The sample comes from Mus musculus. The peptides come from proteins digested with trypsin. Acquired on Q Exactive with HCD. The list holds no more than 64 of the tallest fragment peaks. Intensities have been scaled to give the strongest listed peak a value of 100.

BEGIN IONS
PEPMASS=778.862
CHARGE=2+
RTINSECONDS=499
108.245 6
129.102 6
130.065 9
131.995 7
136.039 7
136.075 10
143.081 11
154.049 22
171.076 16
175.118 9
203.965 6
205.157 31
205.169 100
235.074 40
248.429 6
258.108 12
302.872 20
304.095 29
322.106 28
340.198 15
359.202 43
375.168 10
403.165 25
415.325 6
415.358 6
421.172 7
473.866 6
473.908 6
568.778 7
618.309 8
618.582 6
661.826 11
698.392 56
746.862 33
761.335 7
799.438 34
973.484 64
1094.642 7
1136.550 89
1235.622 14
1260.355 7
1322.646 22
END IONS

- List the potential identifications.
  SM[Oxidation]SVYC[Propionamide]TPNKPSR (confidence 90%)

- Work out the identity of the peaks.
  136.075,immonium Y
171.076,b2-CH4SO
175.118,y1
235.074,b2
258.108,b3-CH4SO
304.095,b3-H2O
322.106,b3
340.198,int. PNK
359.202,y3
403.165,b4-H2O
421.172,b4
568.778,y9++
618.309,y10++
661.826,y11++
698.392,y6
746.862,prec-CH4SO++
799.438,y7
973.484,y8
1136.550,y9
1235.622,y10
1322.646,y11

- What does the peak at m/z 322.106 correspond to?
  You are looking at b3 at m/z 322.106, which corresponds to the first 3 residues (SMS), charge 1+.